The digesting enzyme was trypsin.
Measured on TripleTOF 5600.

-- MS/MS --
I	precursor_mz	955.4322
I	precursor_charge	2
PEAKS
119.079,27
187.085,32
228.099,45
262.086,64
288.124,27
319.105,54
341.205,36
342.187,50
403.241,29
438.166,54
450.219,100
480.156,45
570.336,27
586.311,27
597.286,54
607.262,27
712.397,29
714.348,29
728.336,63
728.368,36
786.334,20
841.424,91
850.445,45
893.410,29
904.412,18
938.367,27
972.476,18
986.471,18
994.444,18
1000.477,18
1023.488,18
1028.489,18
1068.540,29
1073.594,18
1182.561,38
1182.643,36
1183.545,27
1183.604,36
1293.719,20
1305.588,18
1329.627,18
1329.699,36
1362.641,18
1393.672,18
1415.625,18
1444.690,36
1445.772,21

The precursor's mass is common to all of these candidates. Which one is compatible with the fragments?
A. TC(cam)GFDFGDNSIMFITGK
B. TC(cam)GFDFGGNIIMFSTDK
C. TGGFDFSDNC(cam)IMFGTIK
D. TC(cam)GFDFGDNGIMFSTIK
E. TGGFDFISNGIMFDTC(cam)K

Option: B; peptide: TC(cam)GFDFGGNIIMFSTDK.

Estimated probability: 99%
Interpreted peaks: y4 = 450.219 | y7 = 841.424 | b2 = 262.086 | y6 = 728.336 | b3 = 319.105 | y5 = 597.286 | internal C(cam)GFD = 480.156 | y11 = 1182.561 | y13 = 1444.690 | y9 = 1068.540 | y12 = 1329.627